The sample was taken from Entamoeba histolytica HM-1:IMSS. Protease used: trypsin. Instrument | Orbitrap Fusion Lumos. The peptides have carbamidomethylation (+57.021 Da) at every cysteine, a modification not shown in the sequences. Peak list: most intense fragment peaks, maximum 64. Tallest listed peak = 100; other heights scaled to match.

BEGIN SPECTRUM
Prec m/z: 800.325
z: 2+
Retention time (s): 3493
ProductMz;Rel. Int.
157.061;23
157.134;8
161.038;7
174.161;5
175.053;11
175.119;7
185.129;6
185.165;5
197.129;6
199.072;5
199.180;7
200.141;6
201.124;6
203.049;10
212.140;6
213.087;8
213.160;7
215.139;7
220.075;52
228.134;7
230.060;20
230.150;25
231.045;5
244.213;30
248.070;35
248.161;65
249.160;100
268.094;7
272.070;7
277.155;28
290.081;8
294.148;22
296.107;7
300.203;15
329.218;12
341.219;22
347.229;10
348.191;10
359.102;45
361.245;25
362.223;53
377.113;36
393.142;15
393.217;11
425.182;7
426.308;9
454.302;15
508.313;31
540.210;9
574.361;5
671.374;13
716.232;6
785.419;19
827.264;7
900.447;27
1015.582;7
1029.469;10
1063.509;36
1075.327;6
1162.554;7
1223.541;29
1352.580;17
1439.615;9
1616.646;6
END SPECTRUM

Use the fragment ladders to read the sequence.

The precursor is at m/z 800.325, its charge is 2+, and its neutral mass is 1598.635 Da.

The y ladder begins at 19.018 (water plus a proton) and is read from the C-terminus:
y2 248.161: +229.143 = a gap that may be K + T (this step gives no order)
y3 361.245: +113.084 = L/I
y4 508.313: +147.068 = F
y5 671.374: +163.061 = Y
y6 785.419: +114.045 = N
y7 900.447: +115.028 = D
y8 1063.509: +163.062 = Y
y9 1223.541: +160.032 = C(+57.02)
y10 1352.580: +129.039 = E
y11 1439.615: +87.035 = S
From the final y ion to the whole peptide (MH+): 160.03 = C(+57.02)

For the b series, read from the N-terminus and start from a proton (1.007):
b2 248.070: +247.063 = a gap that may be C(+57.02) + S (this step gives no order)
b3 377.113: +129.043 = E

The steps fix CSECYDNYFL[229.143], where a mass stands for residues that they leave open. L is written for L/I.

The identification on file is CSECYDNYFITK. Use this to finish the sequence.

229.143 Da is TK, whose residues add up to 229.143.
Whole peptide: calculated 1598.638 Da, measured 1598.635.

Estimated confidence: 99%
Peak identities: 197.129: internal IT-H2O; 215.139: internal IT; 220.075: a2; 230.060: b2-H2O; 230.150: y2-H2O; 248.070: b2; 248.161: y2; 272.070: internal EC-H2O; 290.081: internal EC; 359.102: b3-H2O; 361.245: y3; 377.113: b3; 393.142: internal YDN; 393.217: y6(2+); 425.182: internal NYF; 508.313: y4; 540.210: internal DNYF; 671.374: y5; 785.419: y6; 900.447: y7; 1063.509: y8; 1223.541: y9; 1352.580: y10; 1439.615: y11